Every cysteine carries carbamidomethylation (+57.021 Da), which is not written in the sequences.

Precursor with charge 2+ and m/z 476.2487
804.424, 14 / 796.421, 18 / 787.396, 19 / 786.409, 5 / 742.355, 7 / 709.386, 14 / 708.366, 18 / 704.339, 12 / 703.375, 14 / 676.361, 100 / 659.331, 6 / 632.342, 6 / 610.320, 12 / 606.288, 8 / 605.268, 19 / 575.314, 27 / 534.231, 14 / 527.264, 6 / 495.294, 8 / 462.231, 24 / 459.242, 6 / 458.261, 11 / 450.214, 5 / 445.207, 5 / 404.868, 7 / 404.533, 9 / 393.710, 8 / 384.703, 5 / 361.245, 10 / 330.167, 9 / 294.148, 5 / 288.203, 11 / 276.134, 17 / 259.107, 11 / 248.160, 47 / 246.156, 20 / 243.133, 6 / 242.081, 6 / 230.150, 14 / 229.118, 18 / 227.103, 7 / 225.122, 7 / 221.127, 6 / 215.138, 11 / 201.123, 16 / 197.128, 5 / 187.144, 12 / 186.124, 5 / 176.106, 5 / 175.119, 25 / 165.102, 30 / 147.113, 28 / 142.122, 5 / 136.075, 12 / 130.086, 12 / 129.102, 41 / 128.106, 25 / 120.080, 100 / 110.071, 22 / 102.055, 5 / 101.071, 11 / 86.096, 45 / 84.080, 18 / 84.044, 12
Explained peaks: y1+ = 175.119 | y2+ = 246.156 | y4+ = 462.231 | y5+ = 575.314 | y6+ = 676.361 | y7+ = 804.424 | b2+ = 276.134 | y4-NH3+ = 445.207 | y6-NH3+ = 659.331 | y7-H2O+ = 786.409 | y7-NH3+ = 787.396 | y7-H2O++ = 393.710 | b2-NH3+ = 259.107 | int. TL-CO = 187.144 | int. TL-H2O = 197.128 | int. LS = 201.123 | int. TL = 215.138 | int. LSE = 330.167 | imm. E-H2O = 84.044 | imm. L/I = 86.096 | imm. Q = 101.071 | imm. E = 102.055 | imm. F = 120.080
Possible peptides:
1. FQTLSEAR (99%)
Molecular formula: C41H66N12O14
Precursor mass error: +0.7 ppm
Intensity explained: 48%
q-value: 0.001
Source protein: Alpha-glucan water dikinase 1, putative (TGME49_214260, S8G4I1)
Residues: 982-989
Precursor neutral mass: 950.483 Da
Residues the ladder does not order: S5-E6

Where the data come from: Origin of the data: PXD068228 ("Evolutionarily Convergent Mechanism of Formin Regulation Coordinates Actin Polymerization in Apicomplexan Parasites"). The specimen is from Toxoplasma gondii ME49. The sample: strain: ME49; extract: in-gel tryptic digest. The digesting enzyme was trypsin. Acquired on Orbitrap Eclipse.